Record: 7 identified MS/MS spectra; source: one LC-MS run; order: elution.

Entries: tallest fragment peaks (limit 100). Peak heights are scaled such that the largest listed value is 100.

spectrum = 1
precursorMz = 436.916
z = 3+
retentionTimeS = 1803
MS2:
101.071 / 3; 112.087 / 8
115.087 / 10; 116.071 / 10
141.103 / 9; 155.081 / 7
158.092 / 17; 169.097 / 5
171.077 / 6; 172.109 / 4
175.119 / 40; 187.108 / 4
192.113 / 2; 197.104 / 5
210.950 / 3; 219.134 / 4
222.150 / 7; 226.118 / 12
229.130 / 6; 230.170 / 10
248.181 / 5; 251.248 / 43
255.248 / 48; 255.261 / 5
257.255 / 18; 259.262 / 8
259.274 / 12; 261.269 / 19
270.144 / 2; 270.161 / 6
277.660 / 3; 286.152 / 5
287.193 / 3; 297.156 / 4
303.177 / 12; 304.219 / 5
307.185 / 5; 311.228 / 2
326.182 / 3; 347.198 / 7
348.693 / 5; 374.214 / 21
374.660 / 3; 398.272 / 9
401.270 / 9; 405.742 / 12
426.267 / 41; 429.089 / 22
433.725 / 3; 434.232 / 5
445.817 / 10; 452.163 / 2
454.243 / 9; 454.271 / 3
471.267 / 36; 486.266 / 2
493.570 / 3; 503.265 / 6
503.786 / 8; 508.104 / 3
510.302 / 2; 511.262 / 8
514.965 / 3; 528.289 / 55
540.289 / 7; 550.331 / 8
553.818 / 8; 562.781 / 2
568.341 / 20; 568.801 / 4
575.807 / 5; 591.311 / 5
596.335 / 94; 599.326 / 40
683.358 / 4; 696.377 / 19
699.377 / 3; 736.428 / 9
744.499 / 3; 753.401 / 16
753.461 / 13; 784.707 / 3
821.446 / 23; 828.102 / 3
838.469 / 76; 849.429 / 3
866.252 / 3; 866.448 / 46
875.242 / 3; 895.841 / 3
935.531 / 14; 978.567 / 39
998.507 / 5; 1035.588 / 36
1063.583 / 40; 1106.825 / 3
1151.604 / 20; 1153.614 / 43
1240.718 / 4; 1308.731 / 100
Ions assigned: 175.119 y1 +R; 303.177 y3 +GA; 866.448 y10; 433.725 y10²⁺; 287.193 b1 +[TMT6plex]-G; 222.150 b2²⁺ +R; 503.786 b9²⁺; 1063.583 b10 +G; 158.092 y1-NH3; 229.130 y2-NH3; 286.152 y3-NH3; 503.265 y11-NH3²⁺; 426.267 b2-NH3; 1035.588 a10; 1308.731 precursor; 112.087 imm. R-NH3; 230.170 tag ion
Best candidate: [TMT6plex]-GRPGPAGPSGAR (very likely)
Precursor neutral mass: 1307.726 Da

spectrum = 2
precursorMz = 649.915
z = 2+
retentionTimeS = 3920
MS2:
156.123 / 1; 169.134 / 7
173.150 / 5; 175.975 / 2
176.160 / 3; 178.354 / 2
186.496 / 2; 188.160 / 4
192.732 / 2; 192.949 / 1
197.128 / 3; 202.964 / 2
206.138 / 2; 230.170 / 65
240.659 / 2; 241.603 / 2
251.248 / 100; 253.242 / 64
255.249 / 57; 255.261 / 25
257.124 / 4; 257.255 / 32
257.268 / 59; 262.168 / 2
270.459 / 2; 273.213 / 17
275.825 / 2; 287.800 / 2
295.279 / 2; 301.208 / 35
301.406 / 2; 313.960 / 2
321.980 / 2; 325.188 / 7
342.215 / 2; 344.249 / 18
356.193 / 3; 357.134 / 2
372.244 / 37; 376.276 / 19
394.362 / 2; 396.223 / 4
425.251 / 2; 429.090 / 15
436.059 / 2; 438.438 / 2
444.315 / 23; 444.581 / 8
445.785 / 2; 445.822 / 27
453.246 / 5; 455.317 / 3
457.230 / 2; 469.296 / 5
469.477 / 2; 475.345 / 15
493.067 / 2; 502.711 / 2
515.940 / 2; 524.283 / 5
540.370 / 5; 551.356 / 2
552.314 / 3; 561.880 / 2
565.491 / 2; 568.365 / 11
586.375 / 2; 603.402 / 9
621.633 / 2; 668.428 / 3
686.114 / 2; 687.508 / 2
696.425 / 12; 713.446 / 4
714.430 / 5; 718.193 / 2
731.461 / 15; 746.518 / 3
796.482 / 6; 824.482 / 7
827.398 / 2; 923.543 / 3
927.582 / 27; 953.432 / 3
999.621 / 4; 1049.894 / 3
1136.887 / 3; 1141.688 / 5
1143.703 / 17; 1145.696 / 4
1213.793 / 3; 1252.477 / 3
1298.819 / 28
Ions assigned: 376.276 y1 +K[TMT6plex]; 475.345 y2 +V; 603.402 y3 +Q; 731.461 y4 +Q; 927.582 y6 +PV; 301.208 b1 +[TMT6plex]-A; 372.244 b2 +A; 469.296 b3 +P; 568.365 b4 +V; 696.425 b5 +Q; 824.482 b6 +Q; 923.543 b7 +V; 586.375 y3-NH3; 713.446 y4-H2O; 714.430 y4-NH3; 273.213 a1; 344.249 a2; 540.370 a4; 668.428 a5; 796.482 a6; 1298.819 precursor; 325.188 int(PVQ); 356.193 int(VQQ); 396.223 int(APVQ); 453.246 int(PVQQ); 552.314 int(PVQQV); 230.170 tag ion
Best candidate: [TMT6plex]-AAPVQQVK[TMT6plex] (near certain)
Precursor neutral mass: 1297.815 Da

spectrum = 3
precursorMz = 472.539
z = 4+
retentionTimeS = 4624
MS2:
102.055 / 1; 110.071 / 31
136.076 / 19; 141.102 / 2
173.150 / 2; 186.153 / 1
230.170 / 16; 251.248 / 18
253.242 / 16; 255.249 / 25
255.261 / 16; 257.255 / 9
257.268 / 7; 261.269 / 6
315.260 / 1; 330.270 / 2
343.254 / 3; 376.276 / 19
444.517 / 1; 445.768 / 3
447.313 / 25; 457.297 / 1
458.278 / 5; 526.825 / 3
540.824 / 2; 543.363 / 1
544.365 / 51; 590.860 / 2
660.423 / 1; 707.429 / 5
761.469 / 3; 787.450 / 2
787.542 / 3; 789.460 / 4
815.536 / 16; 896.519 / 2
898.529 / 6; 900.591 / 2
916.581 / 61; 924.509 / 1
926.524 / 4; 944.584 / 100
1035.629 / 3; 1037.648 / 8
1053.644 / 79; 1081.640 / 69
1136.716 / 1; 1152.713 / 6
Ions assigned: 376.276 y1 +K[TMT6plex]; 447.313 y2 +A; 544.365 y3 +P; 707.429 y4 +Y; 343.254 b1 +[TMT6plex]-L; 458.278 b2 +D; 815.536 b3 +K[TMT6plex]; 944.584 b4 +E; 1081.640 b5 +H; 590.860 b6²⁺ +V; 926.524 y6-NH3; 315.260 a1; 787.542 a3; 916.581 a4; 1053.644 a5; 102.055 imm. E; 110.071 imm. H; 136.076 imm. Y; 230.170 tag ion
Best candidate: [TMT6plex]-LDK[TMT6plex]EHVYPAK[TMT6plex] (near certain)
Precursor neutral mass: 1886.127 Da

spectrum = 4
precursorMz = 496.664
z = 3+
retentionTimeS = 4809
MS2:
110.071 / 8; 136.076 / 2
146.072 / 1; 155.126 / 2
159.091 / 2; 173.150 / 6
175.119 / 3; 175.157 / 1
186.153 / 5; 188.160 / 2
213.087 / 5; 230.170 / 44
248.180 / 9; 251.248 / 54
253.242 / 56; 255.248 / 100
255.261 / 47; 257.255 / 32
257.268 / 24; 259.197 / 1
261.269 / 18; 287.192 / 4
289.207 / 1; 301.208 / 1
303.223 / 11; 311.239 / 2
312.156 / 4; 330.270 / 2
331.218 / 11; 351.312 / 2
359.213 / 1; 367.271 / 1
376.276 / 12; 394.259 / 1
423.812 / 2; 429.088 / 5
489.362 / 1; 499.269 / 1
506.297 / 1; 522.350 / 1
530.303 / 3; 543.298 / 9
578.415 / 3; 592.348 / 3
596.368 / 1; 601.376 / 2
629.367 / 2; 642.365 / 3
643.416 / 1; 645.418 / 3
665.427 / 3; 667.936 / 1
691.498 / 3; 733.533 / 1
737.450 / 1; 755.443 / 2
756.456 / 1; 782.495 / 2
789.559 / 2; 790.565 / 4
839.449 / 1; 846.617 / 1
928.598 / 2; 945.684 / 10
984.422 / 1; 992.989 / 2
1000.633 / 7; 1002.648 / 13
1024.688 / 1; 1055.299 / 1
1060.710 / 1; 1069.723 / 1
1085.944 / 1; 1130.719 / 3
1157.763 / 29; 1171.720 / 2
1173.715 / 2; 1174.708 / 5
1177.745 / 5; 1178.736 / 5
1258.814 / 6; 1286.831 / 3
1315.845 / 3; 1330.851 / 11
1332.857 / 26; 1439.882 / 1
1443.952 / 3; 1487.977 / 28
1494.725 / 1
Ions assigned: 376.276 y1 +K[TMT6plex]; 733.533 y2 +K[TMT6plex]; 367.271 y2²⁺; 846.617 y3 +L; 423.812 y3²⁺; 945.684 y4 +V; 1060.710 y5 +D; 1157.763 y6 +P; 331.218 b1 +[TMT6plex]-T; 543.298 b3 +PD; 642.365 b4 +V; 755.443 b5 +L; 522.350 y5-NH3²⁺; 303.223 a1; 1487.977 precursor; 230.170 tag ion
Best candidate: [TMT6plex]-TPDVLK[TMT6plex]K[TMT6plex] (very likely)
Precursor neutral mass: 1486.970 Da

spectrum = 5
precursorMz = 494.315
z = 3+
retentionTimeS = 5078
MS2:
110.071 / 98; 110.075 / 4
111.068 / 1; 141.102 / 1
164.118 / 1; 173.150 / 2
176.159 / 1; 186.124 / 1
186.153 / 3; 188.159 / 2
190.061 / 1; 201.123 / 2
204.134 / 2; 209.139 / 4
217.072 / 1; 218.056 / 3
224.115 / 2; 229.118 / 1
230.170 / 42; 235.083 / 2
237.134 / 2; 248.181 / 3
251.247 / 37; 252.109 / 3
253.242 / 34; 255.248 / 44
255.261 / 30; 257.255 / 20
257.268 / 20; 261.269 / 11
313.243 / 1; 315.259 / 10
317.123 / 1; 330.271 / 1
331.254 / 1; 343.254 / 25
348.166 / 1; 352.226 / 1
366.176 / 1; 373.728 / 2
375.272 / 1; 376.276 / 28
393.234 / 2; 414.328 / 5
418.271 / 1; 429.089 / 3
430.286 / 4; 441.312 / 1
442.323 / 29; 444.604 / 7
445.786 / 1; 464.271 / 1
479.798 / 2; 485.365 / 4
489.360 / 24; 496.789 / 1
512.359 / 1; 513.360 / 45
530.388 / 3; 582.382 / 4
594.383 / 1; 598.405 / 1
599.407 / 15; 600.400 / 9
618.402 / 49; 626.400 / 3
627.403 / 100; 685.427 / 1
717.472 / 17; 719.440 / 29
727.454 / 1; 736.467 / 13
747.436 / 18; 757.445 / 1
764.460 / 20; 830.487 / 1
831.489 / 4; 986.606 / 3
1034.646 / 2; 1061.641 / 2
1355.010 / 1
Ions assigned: 376.276 y1 +K[TMT6plex]; 489.360 y2 +L; 618.402 y3 +E; 717.472 y4 +V; 343.254 b1 +[TMT6plex]-L; 442.323 b2 +V; 513.360 b3 +A; 627.403 b4 +N; 764.460 b5 +H; 496.789 b7²⁺ +VE; 747.436 b5-NH3; 373.728 b5-H2O²⁺; 315.259 a1; 414.328 a2; 485.365 a3; 599.407 a4; 736.467 a5; 201.123 int(VE-CO); 209.139 int(HV-CO); 224.115 int(NH-CO); 229.118 int(VE); 237.134 int(HV); 252.109 int(NH); 348.166 int(HVE-H2O); 366.176 int(HVE); 110.071 imm. H; 230.170 tag ion
Best candidate: [TMT6plex]-LVANHVELK[TMT6plex] (near certain)
Precursor neutral mass: 1479.923 Da

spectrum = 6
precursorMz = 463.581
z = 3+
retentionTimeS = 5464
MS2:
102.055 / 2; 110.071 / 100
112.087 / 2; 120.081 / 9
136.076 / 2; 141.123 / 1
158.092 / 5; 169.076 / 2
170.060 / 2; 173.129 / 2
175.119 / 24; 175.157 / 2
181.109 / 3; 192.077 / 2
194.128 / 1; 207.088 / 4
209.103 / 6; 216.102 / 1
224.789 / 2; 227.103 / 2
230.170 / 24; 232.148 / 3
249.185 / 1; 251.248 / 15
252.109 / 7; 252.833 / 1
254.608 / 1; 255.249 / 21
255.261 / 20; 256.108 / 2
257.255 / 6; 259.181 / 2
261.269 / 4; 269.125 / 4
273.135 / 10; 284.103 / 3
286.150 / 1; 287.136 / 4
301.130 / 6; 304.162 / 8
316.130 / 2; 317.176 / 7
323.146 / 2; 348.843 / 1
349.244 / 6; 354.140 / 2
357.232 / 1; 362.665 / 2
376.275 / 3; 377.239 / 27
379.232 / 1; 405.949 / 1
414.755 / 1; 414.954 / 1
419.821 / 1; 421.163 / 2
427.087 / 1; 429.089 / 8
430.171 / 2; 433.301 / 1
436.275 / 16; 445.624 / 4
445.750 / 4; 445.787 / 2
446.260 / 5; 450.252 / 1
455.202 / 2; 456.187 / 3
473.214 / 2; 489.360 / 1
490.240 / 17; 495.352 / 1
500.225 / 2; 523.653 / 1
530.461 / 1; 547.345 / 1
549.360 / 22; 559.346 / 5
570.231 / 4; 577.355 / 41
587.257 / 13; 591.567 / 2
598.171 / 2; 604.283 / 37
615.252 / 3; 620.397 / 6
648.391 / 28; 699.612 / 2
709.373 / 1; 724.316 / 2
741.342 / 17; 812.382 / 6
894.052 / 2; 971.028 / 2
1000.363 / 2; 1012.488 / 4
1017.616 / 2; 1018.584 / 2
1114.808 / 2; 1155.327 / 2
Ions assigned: 175.119 y1 +R; 304.162 y2 +E; 490.240 y3 +W; 604.283 y4 +N; 741.342 y5 +H; 812.382 y6 +A; 1012.488 y8 +SL; 377.239 b1 +[TMT6plex]-F; 577.355 b3 +SL; 648.391 b4 +A; 450.252 b6²⁺ +HN; 158.092 y1-NH3; 286.150 y2-H2O; 287.136 y2-NH3; 473.214 y3-NH3; 587.257 y4-NH3; 724.316 y5-NH3; 362.665 y5-NH3²⁺; 446.260 b2-H2O; 559.346 b3-H2O; 349.244 a1; 436.275 a2; 549.360 a3; 620.397 a4; 181.109 int(AH-CO); 209.103 int(AH); 252.109 int(HN); 273.135 int(NW-CO); 301.130 int(NW); 316.130 int(WE); 323.146 int(AHN); 430.171 int(NWE); 102.055 imm. E; 110.071 imm. H; 112.087 imm. R-NH3; 120.081 imm. F; 230.170 tag ion
Best candidate: [TMT6plex]-FSLAHNWER (near certain)
Precursor neutral mass: 1387.721 Da

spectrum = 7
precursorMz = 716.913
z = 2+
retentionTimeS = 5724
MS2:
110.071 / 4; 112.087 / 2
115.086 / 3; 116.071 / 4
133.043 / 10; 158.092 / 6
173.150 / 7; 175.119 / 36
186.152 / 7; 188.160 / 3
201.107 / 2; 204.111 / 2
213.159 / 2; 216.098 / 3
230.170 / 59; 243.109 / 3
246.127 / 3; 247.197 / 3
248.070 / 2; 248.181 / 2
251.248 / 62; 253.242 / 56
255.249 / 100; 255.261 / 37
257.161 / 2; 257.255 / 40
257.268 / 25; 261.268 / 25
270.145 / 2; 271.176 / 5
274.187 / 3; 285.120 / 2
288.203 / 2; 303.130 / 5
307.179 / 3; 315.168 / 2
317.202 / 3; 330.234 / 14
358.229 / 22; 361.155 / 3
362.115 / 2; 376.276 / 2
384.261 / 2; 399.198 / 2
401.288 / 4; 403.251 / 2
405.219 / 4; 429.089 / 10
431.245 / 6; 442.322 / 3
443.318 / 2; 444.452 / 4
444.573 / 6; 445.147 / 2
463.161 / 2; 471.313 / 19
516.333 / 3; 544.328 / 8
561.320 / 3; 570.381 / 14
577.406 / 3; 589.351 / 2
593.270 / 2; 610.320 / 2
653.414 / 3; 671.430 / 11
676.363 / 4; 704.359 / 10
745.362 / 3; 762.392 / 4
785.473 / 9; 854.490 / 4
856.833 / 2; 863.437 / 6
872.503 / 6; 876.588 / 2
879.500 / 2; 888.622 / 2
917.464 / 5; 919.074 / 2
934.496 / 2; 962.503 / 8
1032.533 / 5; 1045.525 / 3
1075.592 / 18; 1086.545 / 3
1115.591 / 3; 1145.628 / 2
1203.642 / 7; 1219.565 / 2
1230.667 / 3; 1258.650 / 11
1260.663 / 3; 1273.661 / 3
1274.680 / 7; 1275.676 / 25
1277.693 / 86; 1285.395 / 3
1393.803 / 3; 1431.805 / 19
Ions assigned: 175.119 y1 +R; 288.203 y2 +I; 401.288 y3 +L; 561.320 y4 +C[Carbamidomethyl]; 762.392 y6 +NS; 863.437 y7 +T; 962.503 y8 +V; 1075.592 y9 +L; 358.229 b1 +[TMT6plex]-Q; 471.313 b2 +L; 570.381 b3 +V; 671.430 b4 +T; 785.473 b5 +N; 872.503 b6 +S; 1032.533 b7 +C[Carbamidomethyl]; 1145.628 b8 +L; 158.092 y1-NH3; 271.176 y2-NH3; 384.261 y3-NH3; 745.362 y6-NH3; 653.414 b4-H2O; 854.490 b6-H2O; 330.234 a1; 443.318 a2; 285.120 int(TNS-H2O); 303.130 int(TNS); 315.168 int(VTN); 361.155 int(SC[Carbamidomethyl]L); 362.115 int(NSC[Carbamidomethyl]); 463.161 int(TNSC[Carbamidomethyl]); 112.087 imm. R-NH3; 133.043 imm. C(cam); 230.170 tag ion
Best candidate: [TMT6plex]-QLVTNSC[Carbamidomethyl]LIR (near certain)
Precursor neutral mass: 1431.811 Da

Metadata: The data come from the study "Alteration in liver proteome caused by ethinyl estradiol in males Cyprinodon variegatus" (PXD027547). The specimen is from Cyprinodon variegatus. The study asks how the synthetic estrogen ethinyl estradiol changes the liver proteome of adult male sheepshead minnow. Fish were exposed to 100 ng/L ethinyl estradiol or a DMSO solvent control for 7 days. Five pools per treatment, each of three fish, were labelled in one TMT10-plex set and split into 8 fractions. Enzyme: trypsin. The instrument was LTQ Orbitrap Elite.